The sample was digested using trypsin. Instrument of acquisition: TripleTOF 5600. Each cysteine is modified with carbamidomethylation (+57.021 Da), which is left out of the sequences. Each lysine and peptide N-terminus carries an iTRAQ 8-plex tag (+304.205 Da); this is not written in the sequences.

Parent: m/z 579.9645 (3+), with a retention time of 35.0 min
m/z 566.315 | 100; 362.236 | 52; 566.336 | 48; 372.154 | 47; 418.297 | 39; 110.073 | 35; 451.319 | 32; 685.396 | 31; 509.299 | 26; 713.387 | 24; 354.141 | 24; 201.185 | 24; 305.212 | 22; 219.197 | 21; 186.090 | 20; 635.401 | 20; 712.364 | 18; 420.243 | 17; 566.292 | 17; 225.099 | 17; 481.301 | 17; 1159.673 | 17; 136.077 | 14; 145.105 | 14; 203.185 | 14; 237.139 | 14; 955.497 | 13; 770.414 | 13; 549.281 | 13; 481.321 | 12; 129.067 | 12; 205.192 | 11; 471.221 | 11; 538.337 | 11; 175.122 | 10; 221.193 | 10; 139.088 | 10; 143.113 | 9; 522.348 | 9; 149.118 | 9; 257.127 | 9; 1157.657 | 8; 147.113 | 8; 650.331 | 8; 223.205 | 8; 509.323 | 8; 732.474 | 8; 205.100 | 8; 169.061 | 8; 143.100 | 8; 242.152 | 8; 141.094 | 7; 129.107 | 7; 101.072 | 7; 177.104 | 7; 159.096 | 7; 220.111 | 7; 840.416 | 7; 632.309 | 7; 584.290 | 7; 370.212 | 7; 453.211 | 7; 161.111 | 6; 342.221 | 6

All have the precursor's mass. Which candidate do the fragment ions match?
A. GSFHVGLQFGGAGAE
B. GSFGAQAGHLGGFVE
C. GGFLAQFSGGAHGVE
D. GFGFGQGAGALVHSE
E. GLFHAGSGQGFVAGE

Candidate D. How many b and y ions does each candidate match? 1 for A, 1 for B, 2 for C, 10 for D and 1 for E.

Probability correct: 99%
Peak identities: 101.072: imm. Q; 110.073: imm. H; 242.152: internal GAL; 257.127: internal QGA; 305.212: cleaved tag; 354.141: y3-H2O; 362.236: b1; 372.154: y3; 453.211: y4-H2O; 471.221: y4; 481.301: a2; 509.299: b2; 538.337: a3; 566.292: y5-H2O; 566.315: b3; 685.396: a4; 712.364: y7; 713.387: b4; 770.414: b5; 840.416: y9; 955.497: b7